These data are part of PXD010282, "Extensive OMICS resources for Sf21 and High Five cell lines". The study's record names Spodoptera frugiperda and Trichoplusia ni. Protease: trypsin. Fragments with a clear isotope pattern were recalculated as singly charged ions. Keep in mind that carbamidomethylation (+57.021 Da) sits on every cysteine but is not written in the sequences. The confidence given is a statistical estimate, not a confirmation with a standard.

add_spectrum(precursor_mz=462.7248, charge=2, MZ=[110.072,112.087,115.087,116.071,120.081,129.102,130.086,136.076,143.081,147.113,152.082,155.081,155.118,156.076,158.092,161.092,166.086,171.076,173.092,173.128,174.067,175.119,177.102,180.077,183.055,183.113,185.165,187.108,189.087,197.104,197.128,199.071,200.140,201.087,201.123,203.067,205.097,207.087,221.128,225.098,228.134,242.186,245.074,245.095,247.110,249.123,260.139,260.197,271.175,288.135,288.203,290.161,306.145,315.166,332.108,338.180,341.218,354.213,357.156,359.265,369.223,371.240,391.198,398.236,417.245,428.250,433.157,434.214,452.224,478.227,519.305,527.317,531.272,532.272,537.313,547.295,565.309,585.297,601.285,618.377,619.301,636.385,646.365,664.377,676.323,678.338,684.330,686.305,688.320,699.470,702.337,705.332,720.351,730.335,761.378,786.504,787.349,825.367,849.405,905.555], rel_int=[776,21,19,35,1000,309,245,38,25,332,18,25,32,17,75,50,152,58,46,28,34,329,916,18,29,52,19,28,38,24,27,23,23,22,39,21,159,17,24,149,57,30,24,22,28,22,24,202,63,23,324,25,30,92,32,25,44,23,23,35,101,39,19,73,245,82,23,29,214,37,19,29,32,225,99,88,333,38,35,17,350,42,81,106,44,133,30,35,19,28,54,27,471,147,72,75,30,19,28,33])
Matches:
1. GFTSDELR | confident
Mods: none
Formula: C39H61N11O15
Monoisotopic mass: 923.4349 Da
Error: +0.2 ppm
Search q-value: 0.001
Species: Spodoptera frugiperda
Neutral mass: 923.435 Da
Order not shown by the fragments: none
Marked peaks: imm R-NH3 112.09, imm F 120.08, y1-NH3 158.09, internal TS-CO 161.09, internal TS-H2O 171.08, y1 175.12, a2 177.10, internal TS 189.09, internal SD 203.07, b2 205.10, internal FT-CO 221.13, internal FT 249.12, y2-NH3 271.18, b3-H2O 288.14, y2 288.20, b3 306.15, internal SDE 332.11, y3 417.25, internal TSDE 433.16, y7^2+ 434.21, y4 532.27, y5 619.30, y6-H2O 702.34, y6 720.35, y7-H2O 849.41